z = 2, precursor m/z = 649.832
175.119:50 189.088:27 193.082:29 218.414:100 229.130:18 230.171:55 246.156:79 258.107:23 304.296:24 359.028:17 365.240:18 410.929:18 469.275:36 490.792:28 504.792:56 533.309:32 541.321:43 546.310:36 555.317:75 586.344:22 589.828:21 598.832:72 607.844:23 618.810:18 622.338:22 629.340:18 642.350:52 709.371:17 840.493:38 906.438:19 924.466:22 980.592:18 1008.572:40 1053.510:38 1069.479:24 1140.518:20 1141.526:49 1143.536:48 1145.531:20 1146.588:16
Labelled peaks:
y1 +R	175.119
y2 +A	246.156
y8	906.438
b3 +(+229.16)-YTQ	622.338
b4 +S	709.371
b6 +SQ	924.466
b7 +E	1053.510
y2-NH3	229.130
a1	365.240
whole tag	230.171
Matches:
* (+229.16)-YTQSSQEAR, probability 99%
Elemental formula: C51[13C]4H88N15[15N]O20
Monoisotopic mass: 1297.6465 Da
Intensity explained: 24%
Backbone bonds with an ion: 6 of 8
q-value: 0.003
Source protein: CASP8 and FADD-like apoptosis regulator (Cflar, F7FBZ4)
Taxon: Rattus norvegicus
Order not shown by the fragments: T2-Q3, S5-Q6

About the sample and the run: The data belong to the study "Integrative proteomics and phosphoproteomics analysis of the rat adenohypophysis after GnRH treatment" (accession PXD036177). Species: Rattus norvegicus. Sample details: material: adenohypophysis; multiplexed conditions: negative control and GnRH (gonadorelin) treated. Enzyme: trypsin. Acquisition details: instrument Q Exactive HF, fragmentation HCD.